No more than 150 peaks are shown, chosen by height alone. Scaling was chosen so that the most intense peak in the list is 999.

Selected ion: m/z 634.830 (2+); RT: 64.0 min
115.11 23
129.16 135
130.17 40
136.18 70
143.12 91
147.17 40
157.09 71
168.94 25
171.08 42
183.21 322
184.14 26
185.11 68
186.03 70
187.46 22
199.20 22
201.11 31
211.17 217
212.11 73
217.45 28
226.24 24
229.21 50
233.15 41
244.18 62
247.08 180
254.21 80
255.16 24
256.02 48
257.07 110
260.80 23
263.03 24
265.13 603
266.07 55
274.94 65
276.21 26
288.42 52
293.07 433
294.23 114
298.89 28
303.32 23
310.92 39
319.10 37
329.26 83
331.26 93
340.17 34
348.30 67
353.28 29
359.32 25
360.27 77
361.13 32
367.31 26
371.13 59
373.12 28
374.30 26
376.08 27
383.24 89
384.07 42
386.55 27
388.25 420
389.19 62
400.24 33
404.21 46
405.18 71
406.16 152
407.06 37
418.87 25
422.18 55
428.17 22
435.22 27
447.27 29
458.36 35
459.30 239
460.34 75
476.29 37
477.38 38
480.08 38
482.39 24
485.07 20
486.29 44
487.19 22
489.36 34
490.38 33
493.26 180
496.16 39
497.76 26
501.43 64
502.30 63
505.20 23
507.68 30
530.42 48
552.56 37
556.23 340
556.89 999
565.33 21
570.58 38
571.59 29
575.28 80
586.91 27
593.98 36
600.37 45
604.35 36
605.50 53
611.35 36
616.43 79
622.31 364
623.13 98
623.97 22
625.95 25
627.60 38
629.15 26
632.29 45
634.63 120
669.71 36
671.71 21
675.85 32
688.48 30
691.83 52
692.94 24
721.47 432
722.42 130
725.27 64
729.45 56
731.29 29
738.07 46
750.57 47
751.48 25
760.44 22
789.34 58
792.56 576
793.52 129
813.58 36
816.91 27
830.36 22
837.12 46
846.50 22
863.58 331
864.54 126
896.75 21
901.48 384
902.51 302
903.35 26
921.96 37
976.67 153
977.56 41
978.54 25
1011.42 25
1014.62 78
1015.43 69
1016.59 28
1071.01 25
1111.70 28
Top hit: EYLAAVEAQFK
How sure: 0.99
Mods: none | Molecular formula: C59H89N13O18 | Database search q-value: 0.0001 | Precursor neutral mass: 1267.645 Da | Order not fixed by the main ion series: E1-Y2, A8-F10
Peak assignments:
y1: 147.17
y4: 493.26
y5: 622.31
y6: 721.47
y7: 792.56
y8: 863.58
y9: 976.67
b2: 293.07
b3: 406.16
b4: 477.38
y1-H2O: 129.16
b3-H2O: 388.25
b4-H2O: 459.30
a2: 265.13
immonium Y: 136.18
b3-H2O iso1: 389.19
b3 iso1: 407.06
b4-H2O iso1: 460.34
y5 iso1: 623.13
y6 iso1: 722.42
y7 iso1: 793.52
y8 iso1: 864.54
y9 iso1: 977.56

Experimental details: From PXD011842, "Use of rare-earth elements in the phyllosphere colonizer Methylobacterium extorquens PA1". Sample source (organism): Methylorubrum extorquens PA1. Sample conditions: strain: PA1; material: bacterial cells; setting: in planta (Arabidopsis thaliana phyllosphere). The protein sample was treated with trypsin for digestion. How were the spectra acquired? On Orbitrap Fusion, using HCD. Fragment m/z values are accurate only to about 0.5.